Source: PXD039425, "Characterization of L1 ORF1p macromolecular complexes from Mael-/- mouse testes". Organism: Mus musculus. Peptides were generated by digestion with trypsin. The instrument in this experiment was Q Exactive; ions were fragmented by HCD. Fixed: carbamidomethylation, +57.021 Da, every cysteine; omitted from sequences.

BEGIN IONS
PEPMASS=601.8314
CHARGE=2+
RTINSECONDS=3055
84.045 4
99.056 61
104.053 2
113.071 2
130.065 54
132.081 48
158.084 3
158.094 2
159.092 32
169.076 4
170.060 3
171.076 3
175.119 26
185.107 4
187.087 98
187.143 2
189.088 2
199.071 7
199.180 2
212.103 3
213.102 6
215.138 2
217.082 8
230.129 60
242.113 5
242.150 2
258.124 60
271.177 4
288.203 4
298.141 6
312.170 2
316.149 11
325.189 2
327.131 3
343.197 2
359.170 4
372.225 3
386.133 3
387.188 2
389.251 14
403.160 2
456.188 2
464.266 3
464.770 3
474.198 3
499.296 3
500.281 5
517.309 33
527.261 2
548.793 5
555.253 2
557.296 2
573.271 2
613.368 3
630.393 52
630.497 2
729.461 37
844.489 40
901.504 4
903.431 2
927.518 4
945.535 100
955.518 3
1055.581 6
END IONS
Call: AWTDVIQTLR
Certainty: almost certain, 99%
Not ruled out: none
PTMs: none
Calculated monoisotopic mass: 1201.6455 Da
Precursor mass error: +2.3 ppm
Share of listed intensity explained: 62%
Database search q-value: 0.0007
Measured neutral mass: 1201.648 Da
Residues the ladder does not order: A1-W2
Labelled peaks: 84.05 = imm. Q-NH3, 158.09 = y1-NH3, 159.09 = imm. W, 175.12 = y1, 187.14 = int(TL-CO), 189.09 = int(TD-CO), 199.07 = int(TD-H2O), 215.14 = int(TL), 217.08 = int(TD), 230.13 = a2, 242.15 = int(IQ), 258.12 = b2, 271.18 = y2-NH3, 288.20 = y2, 298.14 = int(TDV-H2O), 316.15 = int(TDV), 325.19 = int(IQT-H2O), 343.20 = int(IQT), 359.17 = b3, 372.23 = y3-NH3, 389.25 = y3, 403.16 = int(WTD), 456.19 = b4-H2O, 464.27 = y8-H2O++, 474.20 = b4, 499.30 = y4-H2O, 500.28 = y4-NH3, 517.31 = y4, 555.25 = b5-H2O, 573.27 = b5, 613.37 = y5-NH3, 630.39 = y5, 729.46 = y6, 844.49 = y7, 927.52 = y8-H2O, 945.54 = y8